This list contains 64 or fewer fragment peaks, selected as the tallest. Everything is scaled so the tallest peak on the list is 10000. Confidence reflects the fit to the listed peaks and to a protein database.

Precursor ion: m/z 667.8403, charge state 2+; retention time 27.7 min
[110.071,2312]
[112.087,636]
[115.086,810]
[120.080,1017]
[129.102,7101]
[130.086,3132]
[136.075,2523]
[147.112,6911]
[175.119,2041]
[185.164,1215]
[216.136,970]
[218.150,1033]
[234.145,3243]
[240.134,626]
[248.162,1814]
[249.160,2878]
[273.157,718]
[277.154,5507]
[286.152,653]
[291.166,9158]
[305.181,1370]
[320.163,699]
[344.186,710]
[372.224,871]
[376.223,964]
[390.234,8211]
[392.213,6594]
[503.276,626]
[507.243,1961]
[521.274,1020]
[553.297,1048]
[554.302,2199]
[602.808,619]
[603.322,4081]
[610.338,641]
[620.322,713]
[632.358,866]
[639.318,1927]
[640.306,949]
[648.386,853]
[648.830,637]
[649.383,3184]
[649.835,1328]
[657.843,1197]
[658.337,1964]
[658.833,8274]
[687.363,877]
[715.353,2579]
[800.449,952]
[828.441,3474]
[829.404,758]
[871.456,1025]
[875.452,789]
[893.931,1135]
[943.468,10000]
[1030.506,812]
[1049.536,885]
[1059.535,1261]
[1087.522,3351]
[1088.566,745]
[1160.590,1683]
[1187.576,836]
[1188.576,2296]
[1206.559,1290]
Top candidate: ERVCNLIDSGTK
P(correct): 0.99
Molecular formula: C54H95N17O20S; Theoretical neutral mass: 1333.6660 Da; Intensity explained: 48%; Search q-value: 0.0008; Observed mass: 1333.666 Da
Fragment annotation: 943.468 = b8+, 658.833 = precursor-H2O++, 129.102 = y1-H2O+, 147.112 = y1+, 392.213 = y4+, 603.322 = y11++, 828.441 = b7+, 1087.522 = b10+, 130.086 = y1-NH3+, 715.353 = b6+, 1188.576 = b11+, 507.243 = y5+, 248.162 = y2+, 305.181 = y3+, 800.449 = a7+, 1049.536 = y10+, 687.363 = a6+, 1030.506 = b9+, 620.322 = y6+, 286.152 = b2+, 112.087 = immonium R-NH3

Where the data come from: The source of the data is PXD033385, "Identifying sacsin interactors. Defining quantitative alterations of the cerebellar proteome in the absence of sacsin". Species in the dataset: Homo sapiens and Mus musculus. Sample details: strain: C57BL/6; material: cerebellum; genotype: wild type; extract: whole tissue lysate (8 M urea); method: Orbitrap Exploris 480. The protease here was trypsin. Fragmented by HCD.